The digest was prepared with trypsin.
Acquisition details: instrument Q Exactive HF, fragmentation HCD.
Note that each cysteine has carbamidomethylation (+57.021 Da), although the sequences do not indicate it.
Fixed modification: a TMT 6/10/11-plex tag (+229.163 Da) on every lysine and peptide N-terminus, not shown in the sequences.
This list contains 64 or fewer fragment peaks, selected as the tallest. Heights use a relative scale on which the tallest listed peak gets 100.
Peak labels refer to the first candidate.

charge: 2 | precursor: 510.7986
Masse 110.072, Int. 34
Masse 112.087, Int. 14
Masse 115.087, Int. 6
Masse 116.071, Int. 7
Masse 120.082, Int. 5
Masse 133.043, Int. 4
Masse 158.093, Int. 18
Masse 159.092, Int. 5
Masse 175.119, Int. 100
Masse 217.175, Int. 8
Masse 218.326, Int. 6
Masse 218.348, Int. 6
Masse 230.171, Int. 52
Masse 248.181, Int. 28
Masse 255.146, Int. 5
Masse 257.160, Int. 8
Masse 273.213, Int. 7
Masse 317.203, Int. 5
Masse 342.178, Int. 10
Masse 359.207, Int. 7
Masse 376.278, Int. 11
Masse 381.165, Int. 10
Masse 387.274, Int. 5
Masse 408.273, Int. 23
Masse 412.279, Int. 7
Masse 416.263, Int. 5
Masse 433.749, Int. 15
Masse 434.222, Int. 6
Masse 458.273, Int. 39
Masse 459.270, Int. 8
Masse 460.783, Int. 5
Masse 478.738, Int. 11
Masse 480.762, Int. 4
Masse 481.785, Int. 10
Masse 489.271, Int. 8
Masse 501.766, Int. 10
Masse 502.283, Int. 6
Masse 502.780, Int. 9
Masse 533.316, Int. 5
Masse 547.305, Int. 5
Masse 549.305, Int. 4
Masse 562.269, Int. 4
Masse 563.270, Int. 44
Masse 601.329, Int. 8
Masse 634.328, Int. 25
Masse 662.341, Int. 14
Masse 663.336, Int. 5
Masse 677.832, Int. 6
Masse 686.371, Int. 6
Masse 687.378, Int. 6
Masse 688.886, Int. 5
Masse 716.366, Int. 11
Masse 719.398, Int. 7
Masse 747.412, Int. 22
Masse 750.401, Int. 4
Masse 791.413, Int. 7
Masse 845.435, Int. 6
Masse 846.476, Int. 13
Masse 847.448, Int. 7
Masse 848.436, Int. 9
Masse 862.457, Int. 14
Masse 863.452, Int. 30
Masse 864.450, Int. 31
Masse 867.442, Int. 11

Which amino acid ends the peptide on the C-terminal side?
R = arginine.

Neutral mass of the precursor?
M = (m/z − 1.00728) × 2 = 1019.583 Da.

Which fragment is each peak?
112.087 imm(R-NH3), 158.093 y1-NH3, 175.119 y1, 230.171 cleaved tag, 257.160 y2-NH3, 317.203 b1, 387.274 y3, 502.283 precursor-NH3 2+, 634.328 b4, 687.378 y6-NH3, 747.412 b5, 846.476 b6

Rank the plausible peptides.
1. STSELVR, fairly confident, 95%

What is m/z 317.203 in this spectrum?
m/z 317.203: b1, the first residue (S), charge 1+.